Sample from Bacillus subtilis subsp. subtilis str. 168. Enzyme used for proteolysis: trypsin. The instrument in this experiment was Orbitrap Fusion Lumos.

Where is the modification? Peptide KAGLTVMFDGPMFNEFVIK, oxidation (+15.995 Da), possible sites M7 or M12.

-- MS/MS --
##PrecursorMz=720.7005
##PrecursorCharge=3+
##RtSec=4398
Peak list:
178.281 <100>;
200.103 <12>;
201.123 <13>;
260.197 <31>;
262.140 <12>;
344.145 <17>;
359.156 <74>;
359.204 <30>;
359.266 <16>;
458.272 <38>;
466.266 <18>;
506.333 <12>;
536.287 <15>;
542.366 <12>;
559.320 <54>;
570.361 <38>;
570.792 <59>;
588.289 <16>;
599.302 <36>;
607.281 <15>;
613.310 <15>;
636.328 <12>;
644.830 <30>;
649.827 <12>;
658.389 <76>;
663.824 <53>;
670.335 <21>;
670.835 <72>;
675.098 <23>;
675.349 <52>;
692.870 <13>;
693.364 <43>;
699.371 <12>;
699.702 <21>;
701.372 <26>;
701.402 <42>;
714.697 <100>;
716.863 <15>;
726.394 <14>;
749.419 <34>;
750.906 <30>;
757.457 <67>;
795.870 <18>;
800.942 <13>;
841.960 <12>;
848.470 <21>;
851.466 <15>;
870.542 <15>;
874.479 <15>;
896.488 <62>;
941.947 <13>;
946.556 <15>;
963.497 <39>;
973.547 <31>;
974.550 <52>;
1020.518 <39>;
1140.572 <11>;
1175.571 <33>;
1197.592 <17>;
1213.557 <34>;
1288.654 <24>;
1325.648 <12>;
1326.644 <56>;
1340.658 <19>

The modification sits at M12, so the peptide is KAGLTVMFDGPM(+15.99)FNEFVIK. Putting the modification on M12 matches y9(2+) at 570.792, b7 at 701.402 and b10 at 1020.518; putting it on M7 does not.

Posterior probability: 0.99
Assignments: 260.197 is y2, 359.266 is y3, 506.333 is y4, 542.366 is a6, 570.361 is b6, 570.792 is y9(2+), 599.302 is y10(2+), 699.371 is prec-CH4SO(3+), 699.702 is prec-CH4SO(3+) isotope, 701.402 is b7, 714.697 is prec-H2O(3+), 749.419 is y6, 795.870 is y13(2+), 848.470 is b8, 896.488 is y7, 941.947 is b17-H2O(2+), 963.497 is b9, 1020.518 is b10, 1140.572 is y9, 1197.592 is y10